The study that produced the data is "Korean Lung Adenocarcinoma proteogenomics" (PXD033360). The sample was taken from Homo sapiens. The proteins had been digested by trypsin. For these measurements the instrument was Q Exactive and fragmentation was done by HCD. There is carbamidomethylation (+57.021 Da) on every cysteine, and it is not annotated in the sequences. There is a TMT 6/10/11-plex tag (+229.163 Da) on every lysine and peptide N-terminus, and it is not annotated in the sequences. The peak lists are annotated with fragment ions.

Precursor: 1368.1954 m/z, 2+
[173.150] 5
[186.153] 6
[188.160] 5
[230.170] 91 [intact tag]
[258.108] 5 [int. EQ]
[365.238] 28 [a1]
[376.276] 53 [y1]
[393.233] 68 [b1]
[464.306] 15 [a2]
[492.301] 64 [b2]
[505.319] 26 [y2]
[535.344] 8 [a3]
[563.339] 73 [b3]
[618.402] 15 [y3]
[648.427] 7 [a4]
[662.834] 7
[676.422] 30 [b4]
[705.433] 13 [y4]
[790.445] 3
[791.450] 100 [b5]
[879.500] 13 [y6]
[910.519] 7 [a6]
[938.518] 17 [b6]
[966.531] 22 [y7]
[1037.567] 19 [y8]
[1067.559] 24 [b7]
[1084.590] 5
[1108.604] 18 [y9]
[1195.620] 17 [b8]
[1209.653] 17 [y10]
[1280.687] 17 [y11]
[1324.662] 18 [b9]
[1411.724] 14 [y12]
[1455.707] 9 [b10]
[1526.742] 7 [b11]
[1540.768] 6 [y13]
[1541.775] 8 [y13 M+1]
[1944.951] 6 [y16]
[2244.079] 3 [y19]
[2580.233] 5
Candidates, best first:
* YVALDFEQEMATAASSSSLEK	confident
Modified residues: only the fixed ones
Theoretical neutral mass: 2734.3777 Da
Precursor error: -0.5 ppm
Share of listed intensity explained: 96%
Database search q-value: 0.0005
Precursor neutral mass: 2734.376 Da
Stretches of unproven order: none